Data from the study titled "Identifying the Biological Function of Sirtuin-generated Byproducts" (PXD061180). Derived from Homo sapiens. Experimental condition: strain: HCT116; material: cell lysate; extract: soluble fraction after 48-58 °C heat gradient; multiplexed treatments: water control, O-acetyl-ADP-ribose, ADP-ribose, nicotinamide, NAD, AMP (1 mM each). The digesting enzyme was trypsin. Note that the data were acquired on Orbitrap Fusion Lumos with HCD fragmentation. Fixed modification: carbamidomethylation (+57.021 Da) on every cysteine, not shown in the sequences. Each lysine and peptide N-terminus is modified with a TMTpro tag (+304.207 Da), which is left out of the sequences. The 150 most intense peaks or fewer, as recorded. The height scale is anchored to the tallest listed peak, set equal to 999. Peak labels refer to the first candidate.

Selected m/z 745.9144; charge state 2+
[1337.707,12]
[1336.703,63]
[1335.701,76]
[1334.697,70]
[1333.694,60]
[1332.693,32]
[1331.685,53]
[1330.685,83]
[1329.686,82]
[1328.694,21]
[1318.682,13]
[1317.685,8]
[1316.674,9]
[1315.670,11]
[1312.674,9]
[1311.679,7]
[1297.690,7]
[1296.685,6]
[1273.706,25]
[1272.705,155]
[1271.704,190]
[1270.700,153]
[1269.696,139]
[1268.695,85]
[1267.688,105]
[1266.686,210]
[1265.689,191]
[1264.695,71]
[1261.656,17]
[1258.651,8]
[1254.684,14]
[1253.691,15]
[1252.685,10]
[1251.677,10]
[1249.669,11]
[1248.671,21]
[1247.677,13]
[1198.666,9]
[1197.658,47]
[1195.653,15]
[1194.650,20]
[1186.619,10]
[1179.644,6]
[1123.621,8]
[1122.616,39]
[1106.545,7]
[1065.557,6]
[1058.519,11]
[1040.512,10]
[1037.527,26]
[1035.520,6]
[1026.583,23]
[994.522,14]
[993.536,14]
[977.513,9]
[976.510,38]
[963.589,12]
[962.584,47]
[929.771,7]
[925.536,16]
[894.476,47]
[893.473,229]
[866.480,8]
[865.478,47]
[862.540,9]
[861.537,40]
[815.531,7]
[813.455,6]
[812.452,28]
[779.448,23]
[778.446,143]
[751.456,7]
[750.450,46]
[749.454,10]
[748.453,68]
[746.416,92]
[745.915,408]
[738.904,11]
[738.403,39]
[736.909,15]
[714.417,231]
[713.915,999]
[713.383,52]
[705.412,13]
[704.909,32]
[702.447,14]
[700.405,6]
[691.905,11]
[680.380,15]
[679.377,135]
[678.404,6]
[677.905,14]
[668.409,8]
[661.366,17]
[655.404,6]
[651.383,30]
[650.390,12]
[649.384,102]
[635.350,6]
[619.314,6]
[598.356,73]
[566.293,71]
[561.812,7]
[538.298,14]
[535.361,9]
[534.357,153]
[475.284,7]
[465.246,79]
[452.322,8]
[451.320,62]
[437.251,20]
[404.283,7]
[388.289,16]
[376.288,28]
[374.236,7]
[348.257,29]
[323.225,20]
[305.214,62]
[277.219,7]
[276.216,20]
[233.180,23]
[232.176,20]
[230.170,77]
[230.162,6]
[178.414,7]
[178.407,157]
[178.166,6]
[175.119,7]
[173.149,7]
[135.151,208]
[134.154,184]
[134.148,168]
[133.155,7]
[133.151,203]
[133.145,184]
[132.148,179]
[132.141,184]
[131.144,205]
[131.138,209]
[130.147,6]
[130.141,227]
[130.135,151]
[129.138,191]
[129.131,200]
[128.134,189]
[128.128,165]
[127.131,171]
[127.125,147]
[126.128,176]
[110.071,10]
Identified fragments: reporter (126.128) | reporter (127.125) | reporter (127.131) | reporter (128.128) | reporter (128.134) | reporter (129.131) | reporter (129.138) | reporter (130.135) | reporter (130.141) | reporter (130.147) | reporter (131.138) | reporter (131.144) | reporter (132.141) | reporter (132.148) | reporter (133.145) | reporter (133.151) | reporter (133.155) | reporter (134.148) | reporter (134.154) | reporter (135.151) | whole tag (305.214) | a1 (437.251) | y1 (451.320) | y1 isotope (452.322) | b1 (465.246) | y2-CH4SO (534.357) | y2-CH4SO isotope (535.361) | a2 (538.298) | b2 (566.293) | y2 (598.356) | y3-CH4SO (649.384) | y3-CH4SO isotope (650.390) | a3 (651.383) | b3-H2O (661.366) | b3 (679.377) | b3 isotope (680.380) | y3 (713.383) | prec-CH4SO²⁺ (713.915) | prec-CH4SO²⁺ isotope (714.417) | prec-H2O²⁺ (736.909) | prec²⁺ (745.915) | prec²⁺ isotope (746.416) | y4-CH4SO (748.453) | y4-CH4SO isotope (749.454) | a4 (750.450) | a4 isotope (751.456) | b4 (778.446) | b4 isotope (779.448) | y4 (812.452) | y4 isotope (813.455) | y5-CH4SO (861.537) | y5-CH4SO isotope (862.540) | a5 (865.478) | a5 isotope (866.480) | b5 (893.473) | b5 isotope (894.476) | y5 (925.536) | y6-CH4SO (962.584) | y6-CH4SO isotope (963.589) | b6-CH4SO (976.510) | b6-CH4SO isotope (977.513) | y6 (1026.583) | b6 (1040.512)
Candidates:
  CTLVDM(+15.99)K: 0.99
Mods: oxidation on M6
Elemental formula: C51[13C]14H113N11[15N]4O19S2
Monoisotopic mass: 1489.8130 Da
Precursor mass error: +0.9 ppm
Explained intensity: 70%
Bond coverage: 6 of 6
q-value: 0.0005
Protein's organism: Homo sapiens
Observed mass: 1489.814 Da